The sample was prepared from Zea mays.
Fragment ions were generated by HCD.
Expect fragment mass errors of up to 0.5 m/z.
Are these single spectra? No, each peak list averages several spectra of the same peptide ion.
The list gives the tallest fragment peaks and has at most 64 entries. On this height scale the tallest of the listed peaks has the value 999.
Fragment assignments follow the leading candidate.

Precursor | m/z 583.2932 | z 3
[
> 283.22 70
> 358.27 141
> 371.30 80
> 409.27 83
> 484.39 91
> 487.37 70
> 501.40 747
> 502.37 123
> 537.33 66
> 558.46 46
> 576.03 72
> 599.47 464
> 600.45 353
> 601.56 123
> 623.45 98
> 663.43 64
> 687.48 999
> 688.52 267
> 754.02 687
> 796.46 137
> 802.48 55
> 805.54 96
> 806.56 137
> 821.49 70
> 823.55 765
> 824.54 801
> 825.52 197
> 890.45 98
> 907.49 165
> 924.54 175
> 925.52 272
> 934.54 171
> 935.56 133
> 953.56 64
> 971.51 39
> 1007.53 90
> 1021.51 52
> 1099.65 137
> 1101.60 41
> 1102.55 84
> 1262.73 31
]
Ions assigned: b(3)+ = 371.30, y(5)+ = 599.47, y(12)++ = 754.02, b(6)+ = 796.46, y(7)-H2O+ = 805.54, y(7)+ = 823.55, b(7)-H2O+ = 907.49, b(7)+ = 925.52, y(8)-H2O+ = 934.54, y(9)+ = 1099.65, y(10)+ = 1262.73
Peptide matches: {"KIEDYFQ(+0.98)HSVPEVR": 0.90}
Chemical formula: C79H118N20O25
Calculated mass: 1746.8577 Da
Bond coverage: 7 of 13
Order not fixed by the main ion series: K1-I2, H8-S9, V10-R14